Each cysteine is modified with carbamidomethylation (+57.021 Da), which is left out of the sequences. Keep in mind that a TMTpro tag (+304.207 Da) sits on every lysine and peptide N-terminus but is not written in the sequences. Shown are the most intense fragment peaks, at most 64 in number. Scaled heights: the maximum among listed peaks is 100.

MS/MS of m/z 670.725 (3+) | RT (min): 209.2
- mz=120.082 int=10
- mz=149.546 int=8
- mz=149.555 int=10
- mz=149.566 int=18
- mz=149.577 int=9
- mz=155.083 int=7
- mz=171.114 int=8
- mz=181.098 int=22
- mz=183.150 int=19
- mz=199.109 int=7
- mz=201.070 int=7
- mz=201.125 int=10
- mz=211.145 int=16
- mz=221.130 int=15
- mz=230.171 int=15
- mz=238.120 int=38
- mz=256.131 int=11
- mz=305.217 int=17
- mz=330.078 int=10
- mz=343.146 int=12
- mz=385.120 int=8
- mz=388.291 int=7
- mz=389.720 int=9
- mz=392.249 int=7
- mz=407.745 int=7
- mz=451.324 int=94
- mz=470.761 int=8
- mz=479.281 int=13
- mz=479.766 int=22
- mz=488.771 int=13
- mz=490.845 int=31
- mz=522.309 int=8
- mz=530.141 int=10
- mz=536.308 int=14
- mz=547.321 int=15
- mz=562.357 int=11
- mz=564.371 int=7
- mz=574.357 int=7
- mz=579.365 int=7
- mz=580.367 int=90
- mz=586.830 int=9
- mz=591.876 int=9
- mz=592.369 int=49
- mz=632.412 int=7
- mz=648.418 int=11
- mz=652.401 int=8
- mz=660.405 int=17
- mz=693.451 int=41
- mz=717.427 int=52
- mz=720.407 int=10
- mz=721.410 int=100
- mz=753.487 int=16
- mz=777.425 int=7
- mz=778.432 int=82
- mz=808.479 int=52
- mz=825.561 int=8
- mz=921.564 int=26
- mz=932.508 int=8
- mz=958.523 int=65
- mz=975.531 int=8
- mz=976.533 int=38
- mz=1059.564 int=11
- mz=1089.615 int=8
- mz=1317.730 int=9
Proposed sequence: SSLEGPTILDIEK
ID confidence: 0.99
Competing matches: -
Formula: C77[13C]14H154N16[15N]4O29 | Theoretical neutral mass: 2009.1542 Da | Share of listed intensity explained: 63% | Cleavages seen: 11 of 12 | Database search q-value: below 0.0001
Explained peaks: {"y1 +K": 451.32, "y2 +E": 580.37, "y3 +I": 693.45, "y4 +D": 808.48, "y5 +L": 921.56, "b1 +S": 392.25, "b2 +S": 479.28, "b3 +L": 592.37, "b4 +E": 721.41, "b5 +G": 778.43, "b7 +PT": 976.53, "b8 +I": 1089.62, "b10 +LD": 1317.73, "y2-H2O": 562.36, "b3-H2O": 574.36, "b7-H2O": 958.52, "a3": 564.37, "int GP": 155.08, "int PT-CO": 171.11, "int PT-H2O": 181.10, "int PT": 199.11, "int SL": 201.13, "int GPT-H2O": 238.12, "int GPT": 256.13, "cleaved tag": 305.22}

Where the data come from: The specimen is from Mus musculus. Protein cleavage by trypsin. The fragmentation method was HCD, and the measurements were made on Orbitrap Fusion.